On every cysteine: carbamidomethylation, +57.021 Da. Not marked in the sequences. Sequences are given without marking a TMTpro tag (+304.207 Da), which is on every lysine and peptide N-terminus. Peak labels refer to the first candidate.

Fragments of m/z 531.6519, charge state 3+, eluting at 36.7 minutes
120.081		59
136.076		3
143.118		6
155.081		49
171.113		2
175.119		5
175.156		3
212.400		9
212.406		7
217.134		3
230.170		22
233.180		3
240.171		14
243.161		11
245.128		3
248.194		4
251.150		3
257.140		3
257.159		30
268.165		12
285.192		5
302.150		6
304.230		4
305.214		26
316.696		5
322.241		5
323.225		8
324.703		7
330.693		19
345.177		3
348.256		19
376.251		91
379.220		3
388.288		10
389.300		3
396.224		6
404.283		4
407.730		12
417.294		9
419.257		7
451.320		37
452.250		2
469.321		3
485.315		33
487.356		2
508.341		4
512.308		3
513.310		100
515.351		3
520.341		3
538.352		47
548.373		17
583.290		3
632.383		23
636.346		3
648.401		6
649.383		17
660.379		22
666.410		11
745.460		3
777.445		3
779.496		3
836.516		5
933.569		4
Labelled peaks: 451.320 y1 | 538.352 y2 | 666.410 y3 | 779.496 y4 | 836.516 y5 | 933.569 y6 | 376.251 b1 | 513.310 b2 | 257.159 b2++ | 660.379 b3 | 330.693 b3++ | 379.220 b4++ | 407.730 b5++ | 520.341 y2-H2O | 648.401 y3-H2O | 649.383 y3-NH3 | 324.703 y3-H2O++ | 348.256 a1 | 485.315 a2 | 632.383 a3 | 143.118 int. GL-CO | 155.081 int. PG | 171.113 int. GL | 217.134 int. FP-CO | 245.128 int. FP | 268.165 int. PGL | 302.150 int. FPG | 396.224 int. PGLQ | 120.081 imm. F | 305.214 cleaved tag
Sequence: AHFPGLQSK, near certain
PTMs: only the fixed ones; Matched intensity: 77%; Bond coverage: 8 of 8; Species: Rattus norvegicus; Observed mass: 1591.934 Da; Residues whose order the peaks leave open: none

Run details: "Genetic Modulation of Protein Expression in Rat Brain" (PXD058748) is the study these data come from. Sample: Rattus norvegicus. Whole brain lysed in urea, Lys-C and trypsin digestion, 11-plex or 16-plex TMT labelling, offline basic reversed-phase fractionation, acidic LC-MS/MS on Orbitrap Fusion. The sample: material: whole brain. Proteins were digested with trypsin. Fragmentation: HCD; instrument: Orbitrap Fusion.